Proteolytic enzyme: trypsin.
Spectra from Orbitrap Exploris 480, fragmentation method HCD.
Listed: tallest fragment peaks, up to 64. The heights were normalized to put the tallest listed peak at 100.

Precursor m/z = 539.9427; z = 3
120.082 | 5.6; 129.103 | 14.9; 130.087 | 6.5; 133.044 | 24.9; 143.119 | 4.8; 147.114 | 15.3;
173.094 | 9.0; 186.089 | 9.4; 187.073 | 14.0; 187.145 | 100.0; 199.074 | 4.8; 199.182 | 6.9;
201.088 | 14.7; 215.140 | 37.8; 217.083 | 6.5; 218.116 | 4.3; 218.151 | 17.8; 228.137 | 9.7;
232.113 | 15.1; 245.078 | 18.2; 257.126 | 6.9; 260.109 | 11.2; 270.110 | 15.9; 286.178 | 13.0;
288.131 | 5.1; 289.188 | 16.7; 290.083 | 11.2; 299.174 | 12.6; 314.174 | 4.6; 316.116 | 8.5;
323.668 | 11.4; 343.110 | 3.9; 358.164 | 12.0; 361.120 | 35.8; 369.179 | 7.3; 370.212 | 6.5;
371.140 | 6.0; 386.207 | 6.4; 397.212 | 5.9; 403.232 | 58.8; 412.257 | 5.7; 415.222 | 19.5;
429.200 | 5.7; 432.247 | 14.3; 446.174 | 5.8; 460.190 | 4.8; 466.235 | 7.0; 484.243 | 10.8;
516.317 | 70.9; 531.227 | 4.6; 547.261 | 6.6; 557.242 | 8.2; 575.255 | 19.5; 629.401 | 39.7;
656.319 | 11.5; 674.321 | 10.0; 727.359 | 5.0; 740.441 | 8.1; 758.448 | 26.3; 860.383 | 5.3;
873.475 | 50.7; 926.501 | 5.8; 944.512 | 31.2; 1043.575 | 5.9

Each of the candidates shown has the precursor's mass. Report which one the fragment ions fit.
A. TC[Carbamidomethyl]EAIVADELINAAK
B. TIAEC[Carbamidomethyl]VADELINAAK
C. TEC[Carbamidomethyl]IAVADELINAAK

B fits best.

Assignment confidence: secure
Fragment matches:
ion	m/z
y1-H2O	129.103
y1-NH3	130.087
immonium C(cam)	133.044
y1	147.114
int(AE-CO)	173.094
int(NA)	186.089
int(AD)	187.073
a2	187.145
int(AE)	201.088
b2	215.140
int(DE-CO)	217.083
y2	218.151
int(IN)	228.137
int(C[Carbamidomethyl]V-CO)	232.113
int(DE)	245.078
int(NAA)	257.126
int(C[Carbamidomethyl]V)	260.109
b3	286.178
y3	289.188
int(EC[Carbamidomethyl])	290.083
int(INA)	299.174
int(IAE)	314.174
int(ADE)	316.116
int(AEC[Carbamidomethyl]-H2O)	343.110
int(DEL)	358.164
int(AEC[Carbamidomethyl])	361.120
int(INAA)	370.212
y4-NH3	386.207
b4-H2O	397.212
y4	403.232
int(LINA)	412.257
b4	415.222
int(ADEL)	429.200
int(C[Carbamidomethyl]VAD)	446.174
int(AEC[Carbamidomethyl]V)	460.190
y5	516.317
a5	547.261
b5-H2O	557.242
b5	575.255
y6	629.401
b6-H2O	656.319
b6	674.321
y7-H2O	740.441
y7	758.448
b8	860.383
y8	873.475
y9-H2O	926.501
y9	944.512
y10	1043.575